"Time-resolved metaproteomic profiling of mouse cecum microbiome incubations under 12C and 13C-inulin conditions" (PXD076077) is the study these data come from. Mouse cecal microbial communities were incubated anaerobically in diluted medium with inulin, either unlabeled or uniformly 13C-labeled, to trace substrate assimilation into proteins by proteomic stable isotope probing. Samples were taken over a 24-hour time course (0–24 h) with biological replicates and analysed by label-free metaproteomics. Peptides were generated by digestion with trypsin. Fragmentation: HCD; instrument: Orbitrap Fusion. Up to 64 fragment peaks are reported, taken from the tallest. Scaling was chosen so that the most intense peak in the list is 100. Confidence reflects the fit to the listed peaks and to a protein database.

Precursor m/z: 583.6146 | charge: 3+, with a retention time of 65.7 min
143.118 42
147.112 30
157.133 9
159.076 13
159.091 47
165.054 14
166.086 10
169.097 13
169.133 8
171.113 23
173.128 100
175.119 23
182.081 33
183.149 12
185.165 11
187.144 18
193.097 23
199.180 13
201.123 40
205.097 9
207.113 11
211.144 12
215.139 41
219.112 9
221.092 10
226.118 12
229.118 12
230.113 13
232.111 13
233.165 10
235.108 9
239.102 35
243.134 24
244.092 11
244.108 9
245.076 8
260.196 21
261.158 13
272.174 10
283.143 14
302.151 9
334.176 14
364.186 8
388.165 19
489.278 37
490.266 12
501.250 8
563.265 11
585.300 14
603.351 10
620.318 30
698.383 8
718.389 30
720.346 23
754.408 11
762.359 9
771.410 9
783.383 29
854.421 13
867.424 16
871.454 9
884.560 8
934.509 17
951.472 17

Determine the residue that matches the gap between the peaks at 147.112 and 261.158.
The spacing comes out at 114.046. That corresponds to asparagine (N), residue mass 114.043.

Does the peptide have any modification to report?
Negative.

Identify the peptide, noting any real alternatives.
TVYFGAGWFTETQNK, high

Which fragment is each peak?
- 147.112: y1 +K
- 261.158: y2 +N
- 490.266: y4 +TQ
- 720.346: y6 +TE
- 867.424: y7 +F
- 201.123: b2 +TV
- 364.186: b3 +Y
- 173.128: a2
- 159.091: immonium W

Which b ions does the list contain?
b2 and b3.

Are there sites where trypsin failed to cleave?
None present.

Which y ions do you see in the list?
y1, y2, y4, y6 and y7.

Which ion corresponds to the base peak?
m/z 173.128 is labelled a2, which refers to the first 2 residues (TV), charge 1+, minus CO.